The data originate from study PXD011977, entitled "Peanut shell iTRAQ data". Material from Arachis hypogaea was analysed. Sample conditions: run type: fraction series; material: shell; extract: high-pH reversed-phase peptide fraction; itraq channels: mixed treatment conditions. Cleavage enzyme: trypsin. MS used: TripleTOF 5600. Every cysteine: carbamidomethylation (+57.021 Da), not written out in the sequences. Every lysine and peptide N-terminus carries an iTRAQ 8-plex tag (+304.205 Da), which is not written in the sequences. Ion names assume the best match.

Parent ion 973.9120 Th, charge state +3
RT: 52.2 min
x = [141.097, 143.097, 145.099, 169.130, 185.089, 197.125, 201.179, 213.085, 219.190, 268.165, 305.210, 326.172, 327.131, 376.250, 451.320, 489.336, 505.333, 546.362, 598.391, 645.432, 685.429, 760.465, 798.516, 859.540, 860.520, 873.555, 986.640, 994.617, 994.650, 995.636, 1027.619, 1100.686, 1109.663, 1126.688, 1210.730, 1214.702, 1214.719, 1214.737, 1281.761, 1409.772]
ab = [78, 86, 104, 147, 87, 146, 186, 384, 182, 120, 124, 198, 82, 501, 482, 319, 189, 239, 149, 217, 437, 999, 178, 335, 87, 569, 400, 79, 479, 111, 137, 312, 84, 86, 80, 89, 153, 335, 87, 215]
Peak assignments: 451.32 = y1+; 598.39 = y2+; 685.43 = y3+; 798.52 = y4+; 994.62 = y6+; 1109.66 = y7+; 1210.73 = y8+; 1281.76 = y9+; 376.25 = b1+; 489.34 = b2+; 546.36 = b3+; 645.43 = b4+; 760.47 = b5+; 873.56 = b6+; 986.64 = b7+; 1100.69 = b8+; 1214.70 = b9+; 1409.77 = b11-NH3+; 326.17 = PDL internal; 327.13 = NPD internal
Call: AIGVDLLNNPDLVATDPVISFK
Probability: 99%
Not ruled out: none in contention
Modified residues: only the fixed ones; Explained intensity: 62%; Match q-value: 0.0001; Order not fixed by the main ion series: P10-V13, P17-V18